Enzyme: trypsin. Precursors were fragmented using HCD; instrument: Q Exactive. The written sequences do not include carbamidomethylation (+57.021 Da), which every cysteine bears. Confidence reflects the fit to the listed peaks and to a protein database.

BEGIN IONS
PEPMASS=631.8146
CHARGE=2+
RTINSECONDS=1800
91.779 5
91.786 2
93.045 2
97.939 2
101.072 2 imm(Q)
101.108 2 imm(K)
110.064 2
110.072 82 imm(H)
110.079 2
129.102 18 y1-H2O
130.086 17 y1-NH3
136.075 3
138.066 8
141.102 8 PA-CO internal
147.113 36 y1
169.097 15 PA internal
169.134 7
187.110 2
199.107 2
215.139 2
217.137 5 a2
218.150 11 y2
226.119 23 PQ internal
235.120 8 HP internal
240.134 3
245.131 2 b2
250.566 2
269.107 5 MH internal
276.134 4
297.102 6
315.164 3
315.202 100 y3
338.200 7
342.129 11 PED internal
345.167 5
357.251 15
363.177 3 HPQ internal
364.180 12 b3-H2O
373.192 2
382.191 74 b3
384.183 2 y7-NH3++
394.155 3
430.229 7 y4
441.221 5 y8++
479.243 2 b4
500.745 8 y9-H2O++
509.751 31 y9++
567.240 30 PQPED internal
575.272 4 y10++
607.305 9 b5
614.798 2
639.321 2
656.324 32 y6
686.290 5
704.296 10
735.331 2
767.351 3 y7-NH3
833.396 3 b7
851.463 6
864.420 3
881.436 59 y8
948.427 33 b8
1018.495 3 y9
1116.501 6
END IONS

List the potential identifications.
  LMHPQPEDPAK - 99%

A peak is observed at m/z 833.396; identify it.
You are looking at b7 at m/z 833.396, which corresponds to the first 7 residues (LMHPQPE), charge 1+.